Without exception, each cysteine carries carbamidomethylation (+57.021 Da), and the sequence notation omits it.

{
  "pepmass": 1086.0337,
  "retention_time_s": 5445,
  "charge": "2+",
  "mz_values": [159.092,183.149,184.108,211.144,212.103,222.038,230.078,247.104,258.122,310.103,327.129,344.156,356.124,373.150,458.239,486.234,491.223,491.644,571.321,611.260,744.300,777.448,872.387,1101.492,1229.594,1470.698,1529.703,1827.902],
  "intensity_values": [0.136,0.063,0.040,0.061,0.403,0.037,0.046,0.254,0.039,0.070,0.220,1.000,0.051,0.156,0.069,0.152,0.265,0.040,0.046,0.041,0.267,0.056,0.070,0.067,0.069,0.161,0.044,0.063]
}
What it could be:
1. WADIIKPGCVNTDPIFPNN (90%)
Theoretical neutral mass: 2170.0517 Da | Backbone bonds with an ion: 7 of 18 | Cleavage: one end was not made by the enzyme
Labelled peaks:
- 344.156: y3
- 212.103: internal PN
- 491.223: y4
- 247.104: y2
- 327.129: y3-NH3
- 1470.698: b13
- 373.150: b3
- 486.234: b4
- 159.092: imm. W
- 458.239: a4
- 1827.902: b16
- 183.149: internal PI-CO
- 211.144: internal PI
- 230.078: y2-NH3
- 184.108: internal PN-CO
- 258.122: b2

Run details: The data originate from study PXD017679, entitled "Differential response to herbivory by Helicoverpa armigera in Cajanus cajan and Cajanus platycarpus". The sample material stems from Cajanus cajan. The protease here was trypsin. The instrument in this experiment was Q Exactive HF.